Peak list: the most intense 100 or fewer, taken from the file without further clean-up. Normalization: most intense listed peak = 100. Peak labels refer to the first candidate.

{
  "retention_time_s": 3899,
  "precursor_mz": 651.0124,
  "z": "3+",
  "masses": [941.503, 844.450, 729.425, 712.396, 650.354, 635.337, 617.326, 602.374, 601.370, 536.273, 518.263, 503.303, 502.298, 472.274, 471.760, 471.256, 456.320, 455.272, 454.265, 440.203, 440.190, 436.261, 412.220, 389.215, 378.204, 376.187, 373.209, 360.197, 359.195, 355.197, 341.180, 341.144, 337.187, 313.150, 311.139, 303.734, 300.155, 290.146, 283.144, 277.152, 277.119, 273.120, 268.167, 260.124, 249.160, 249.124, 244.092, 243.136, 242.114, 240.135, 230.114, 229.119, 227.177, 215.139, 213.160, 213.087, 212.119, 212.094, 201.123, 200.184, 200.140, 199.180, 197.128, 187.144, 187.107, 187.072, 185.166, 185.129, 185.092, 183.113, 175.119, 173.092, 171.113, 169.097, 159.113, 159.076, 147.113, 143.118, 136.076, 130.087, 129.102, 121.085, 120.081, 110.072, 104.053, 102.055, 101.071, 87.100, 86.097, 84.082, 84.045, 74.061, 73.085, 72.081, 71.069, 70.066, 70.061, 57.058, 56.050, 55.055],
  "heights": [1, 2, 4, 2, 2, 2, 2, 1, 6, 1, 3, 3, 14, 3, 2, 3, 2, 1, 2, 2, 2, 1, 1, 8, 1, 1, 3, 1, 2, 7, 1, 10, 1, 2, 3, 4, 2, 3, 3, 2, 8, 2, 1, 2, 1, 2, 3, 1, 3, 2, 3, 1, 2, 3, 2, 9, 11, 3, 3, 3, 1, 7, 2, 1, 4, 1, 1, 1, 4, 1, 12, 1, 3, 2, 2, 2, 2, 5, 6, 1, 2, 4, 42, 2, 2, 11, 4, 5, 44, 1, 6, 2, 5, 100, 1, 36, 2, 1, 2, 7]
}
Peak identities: 70.066 (imm P), 71.069 (imm P 13C), 72.081 (imm V), 73.085 (imm V 13C), 74.061 (imm T), 84.045 (imm E-H2O), 86.097 (imm L/I), 87.100 (imm L/I 13C), 101.071 (imm Q), 102.055 (imm E), 120.081 (imm F), 121.085 (imm F 13C), 136.076 (imm Y), 159.076 (int(SA)), 159.113 (a2), 169.097 (b2-H2O), 173.092 (int(AT)), 175.119 (y1), 185.092 (int(PD-CO)), 185.166 (int(VL-CO)), 187.107 (b2), 187.144 (int(TL-CO)), 197.128 (int(VP)), 201.123 (int(EV-CO)), 213.087 (int(PD)), 213.160 (int(VL)), 215.139 (int(TL)), 229.119 (int(EV)), 240.135 (b3-H2O), 242.114 (int(SAT-H2O)), 243.136 (y4-NH3++), 244.092 (int(DQ)), 249.124 (int(FE-CO)), 249.160 (int(LY-CO)), 260.124 (int(SAT)), 273.120 (y2-NH3), 277.119 (int(FE)), 277.152 (int(LY)), 283.144 (int(YF-CO)), 290.146 (y2), 311.139 (int(YF)), 341.144 (int(PDQ)), 341.180 (b4-H2O), 359.195 (b4), 373.209 (int(SATL)), 376.187 (int(FEV)), 378.204 (int(TLY)), 389.215 (y3), 454.265 (b5-H2O), 455.272 (b5-H2O 13C), 471.256 (y8++), 471.760 (y8++ 13C), 472.274 (b5), 502.298 (y4), 503.303 (y4 13C), 601.370 (y5), 602.374 (y5 13C), 617.326 (b6-H2O), 635.337 (b6), 712.396 (y6-NH3), 729.425 (y6), 844.450 (y7), 941.503 (y8)
Peptide call: VSATLYFEVPDQVLVDR - 0.99
PTMs: none
Error: +2.8 ppm
Explained intensity: 82%
Bond coverage: 12 of 16
Source protein: Adenylate kinase (adk, A0A3F3H3X8)
Protein positions: 110-126
Species: Fructobacillus tropaeoli
Precursor neutral mass: 1950.015 Da
Residues whose order the peaks leave open: V1-S2, A3-T4, F7-V9

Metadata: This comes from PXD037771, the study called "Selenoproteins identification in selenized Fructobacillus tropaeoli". This one is from Fructobacillus tropaeoli. Conditions of this sample: strain: CRL 2034; material: cell-free extract; medium: MRSf; time: 24 h growth; extract: size-exclusion chromatography selenium peak fraction, trypsin digest. Proteins were proteolysed with trypsin. Instrument used: Q Exactive HF. Fragmentation used: HCD.